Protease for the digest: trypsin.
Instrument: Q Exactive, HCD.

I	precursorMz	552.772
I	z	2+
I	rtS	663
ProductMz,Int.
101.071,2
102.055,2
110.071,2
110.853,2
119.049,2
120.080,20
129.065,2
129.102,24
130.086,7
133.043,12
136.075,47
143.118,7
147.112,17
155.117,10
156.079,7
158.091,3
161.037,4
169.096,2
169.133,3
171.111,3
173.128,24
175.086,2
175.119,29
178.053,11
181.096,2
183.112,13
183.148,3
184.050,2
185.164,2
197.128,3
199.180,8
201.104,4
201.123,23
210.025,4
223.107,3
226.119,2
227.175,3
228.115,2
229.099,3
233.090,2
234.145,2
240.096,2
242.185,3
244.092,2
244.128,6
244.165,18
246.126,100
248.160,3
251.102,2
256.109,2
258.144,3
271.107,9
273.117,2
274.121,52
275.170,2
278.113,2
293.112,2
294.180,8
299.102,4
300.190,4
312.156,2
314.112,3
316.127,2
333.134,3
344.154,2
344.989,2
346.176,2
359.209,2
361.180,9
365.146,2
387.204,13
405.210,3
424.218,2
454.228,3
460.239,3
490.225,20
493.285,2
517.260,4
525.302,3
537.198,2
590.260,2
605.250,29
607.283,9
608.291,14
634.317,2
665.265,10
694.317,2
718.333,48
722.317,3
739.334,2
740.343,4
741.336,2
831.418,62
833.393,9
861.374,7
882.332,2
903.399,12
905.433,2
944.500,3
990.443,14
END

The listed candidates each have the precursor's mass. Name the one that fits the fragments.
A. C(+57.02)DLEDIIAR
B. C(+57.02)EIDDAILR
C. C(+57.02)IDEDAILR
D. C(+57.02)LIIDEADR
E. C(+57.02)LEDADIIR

Candidate D, C(+57.02)LIIDEADR. b and y ions matched to peaks: 3 for A, 3 for B, 5 for C, 9 for D and 5 for E.

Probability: 0.99
What each peak is:
imm E 102.055
a1 133.043
y1-17 158.091
y1 175.119
int. LI-28 199.180
int. LI 227.175
a2 246.126
b2-18 256.109
y2-17 273.117
b2 274.121
y3-17 344.154
a3 359.209
y3 361.180
b3 387.204
y4 490.225
y5 605.250
y6 718.333
y7 831.418
y8 944.500